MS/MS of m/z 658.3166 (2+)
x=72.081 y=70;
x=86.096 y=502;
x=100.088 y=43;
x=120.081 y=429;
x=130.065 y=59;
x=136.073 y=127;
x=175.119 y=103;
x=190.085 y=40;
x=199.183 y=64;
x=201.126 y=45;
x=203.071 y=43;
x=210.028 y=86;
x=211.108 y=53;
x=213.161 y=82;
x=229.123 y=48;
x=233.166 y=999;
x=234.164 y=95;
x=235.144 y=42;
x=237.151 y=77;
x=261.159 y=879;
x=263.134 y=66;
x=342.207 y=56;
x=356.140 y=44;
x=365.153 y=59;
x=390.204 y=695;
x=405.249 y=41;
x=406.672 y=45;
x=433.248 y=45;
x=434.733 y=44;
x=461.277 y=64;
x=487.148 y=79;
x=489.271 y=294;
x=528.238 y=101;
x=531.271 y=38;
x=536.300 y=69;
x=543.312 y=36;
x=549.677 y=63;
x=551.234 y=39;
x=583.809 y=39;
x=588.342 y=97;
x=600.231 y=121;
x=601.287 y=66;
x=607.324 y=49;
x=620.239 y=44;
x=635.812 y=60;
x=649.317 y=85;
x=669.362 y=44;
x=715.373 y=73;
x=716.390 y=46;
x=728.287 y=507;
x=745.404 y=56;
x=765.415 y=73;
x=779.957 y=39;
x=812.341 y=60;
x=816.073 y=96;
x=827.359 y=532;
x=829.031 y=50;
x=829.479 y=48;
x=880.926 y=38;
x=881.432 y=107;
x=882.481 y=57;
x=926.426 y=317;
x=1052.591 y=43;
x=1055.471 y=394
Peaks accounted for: no assignments
Possible sequences: not identified
Precursor neutral mass: 1314.619 Da

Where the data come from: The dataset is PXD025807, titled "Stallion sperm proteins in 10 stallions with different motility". The sample derives from Equus caballus. The sample: material: spermatozoa; method: reversed-phase UHPLC, positive ESI, Q-TOF, auto MS/MS, label-free. The peptides come from proteins digested with trypsin. Fragmentation technique: CID.